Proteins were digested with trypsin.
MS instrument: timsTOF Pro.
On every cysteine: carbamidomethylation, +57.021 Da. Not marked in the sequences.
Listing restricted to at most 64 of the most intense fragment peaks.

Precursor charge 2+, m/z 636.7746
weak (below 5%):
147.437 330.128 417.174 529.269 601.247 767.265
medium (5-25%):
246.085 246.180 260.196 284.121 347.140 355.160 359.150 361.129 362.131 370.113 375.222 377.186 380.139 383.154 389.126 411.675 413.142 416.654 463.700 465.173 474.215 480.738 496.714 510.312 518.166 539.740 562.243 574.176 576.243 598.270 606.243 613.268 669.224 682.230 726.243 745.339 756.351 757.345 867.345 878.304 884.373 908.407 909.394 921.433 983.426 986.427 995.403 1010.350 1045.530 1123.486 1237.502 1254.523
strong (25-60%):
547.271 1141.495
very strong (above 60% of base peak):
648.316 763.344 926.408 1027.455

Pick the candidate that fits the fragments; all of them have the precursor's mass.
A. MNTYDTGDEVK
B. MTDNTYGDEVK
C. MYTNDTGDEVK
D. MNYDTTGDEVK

Result: A, MNTYDTGDEVK.

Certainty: 0.99
Marked peaks: 246.180 [y2]; 375.222 [y3]; 547.271 [y5]; 648.316 [y6]; 763.344 [y7]; 926.408 [y8]; 1027.455 [y9]; 1141.495 [y10]; 347.140 [b3]; 745.339 [y7-H2O]; 1123.486 [y10-H2O]; 562.243 [y10-H2O(2+)]; 389.126 [DTGD internal]